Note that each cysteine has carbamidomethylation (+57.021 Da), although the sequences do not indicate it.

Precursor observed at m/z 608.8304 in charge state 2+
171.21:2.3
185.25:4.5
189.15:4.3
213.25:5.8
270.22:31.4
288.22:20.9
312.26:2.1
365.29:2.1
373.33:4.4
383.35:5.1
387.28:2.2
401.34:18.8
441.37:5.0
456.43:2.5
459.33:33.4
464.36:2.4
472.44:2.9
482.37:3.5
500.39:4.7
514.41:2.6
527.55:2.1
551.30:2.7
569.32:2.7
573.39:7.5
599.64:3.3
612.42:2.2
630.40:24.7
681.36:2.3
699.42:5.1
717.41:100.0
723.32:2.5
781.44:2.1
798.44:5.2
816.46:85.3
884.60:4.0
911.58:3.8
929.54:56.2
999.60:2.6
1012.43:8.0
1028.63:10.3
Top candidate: STVLVSGNPGTGK
P(correct): 0.99
Modifications: none
Calculated monoisotopic mass: 1215.6459 Da
Precursor mass error: +0.3 ppm
Bond coverage: 7 of 12
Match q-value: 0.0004
Order not fixed by the main ion series: S1-T2, P9-K13
What each peak is: 171.21 (b2-H2O); 189.15 (b2); 270.22 (b3-H2O); 288.22 (b3); 373.33 (a4); 383.35 (b4-H2O); 401.34 (b4); 441.37 (y5-H2O); 459.33 (y5); 472.44 (a5); 482.37 (b5-H2O); 500.39 (b5); 569.32 (b6-H2O); 573.39 (y6); 612.42 (y7-H2O); 630.40 (y7); 699.42 (y8-H2O); 717.41 (y8); 798.44 (y9-H2O); 816.46 (y9); 884.60 (a10); 911.58 (y10-H2O); 929.54 (y10); 1028.63 (y11)

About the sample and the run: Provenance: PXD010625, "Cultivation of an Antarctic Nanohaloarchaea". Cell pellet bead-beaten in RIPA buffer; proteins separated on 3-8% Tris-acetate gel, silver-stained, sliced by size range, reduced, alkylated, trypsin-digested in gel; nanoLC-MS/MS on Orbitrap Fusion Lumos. Sample conditions: run type: fraction series; organism: Candidatus Nanohaloarchaeum antarcticus with Halorubrum lacusprofundi (enrichment co-culture); material: cells (whole cell protein extract); extract: SDS-PAGE gel slice, in-gel trypsin digest; fraction: gel slice below 52 kDa. The digesting enzyme was trypsin. Spectra from Orbitrap Fusion Lumos. Fragment masses are of low resolution, good to about 0.5 m/z.